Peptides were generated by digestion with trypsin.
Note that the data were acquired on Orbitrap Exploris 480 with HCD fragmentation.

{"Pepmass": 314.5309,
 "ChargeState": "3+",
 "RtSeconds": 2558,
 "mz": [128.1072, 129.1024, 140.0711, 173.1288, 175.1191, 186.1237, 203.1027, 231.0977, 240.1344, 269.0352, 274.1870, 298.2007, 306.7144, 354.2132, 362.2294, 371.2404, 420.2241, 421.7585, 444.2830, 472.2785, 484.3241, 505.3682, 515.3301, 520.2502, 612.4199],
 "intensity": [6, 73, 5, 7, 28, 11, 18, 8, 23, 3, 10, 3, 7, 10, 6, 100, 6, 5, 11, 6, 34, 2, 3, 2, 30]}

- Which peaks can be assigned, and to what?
  173.13 (a2); 175.12 (y1); 186.12 (y3++); 203.10 (int(TE-CO)); 231.10 (int(TE)); 274.19 (y2); 298.20 (y5-NH3++); 306.71 (y5++); 354.21 (y3-NH3); 362.23 (y6-H2O++); 371.24 (y3); 421.76 (y7++); 472.28 (int(TEKI)); 484.32 (y4); 612.42 (y5)

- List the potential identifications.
  VTEKIPVR, probability 0.99

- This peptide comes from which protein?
  Heterogeneous nuclear ribonucleoprotein U (HNRNPU, Q00839), residues 340 to 347.

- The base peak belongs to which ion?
  You are looking at y3 at m/z 371.2404, which corresponds to the last 3 residues (PVR), charge 1+.

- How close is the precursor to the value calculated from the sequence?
  From the calculated m/z, 314.5308, an error of +0.3 ppm follows.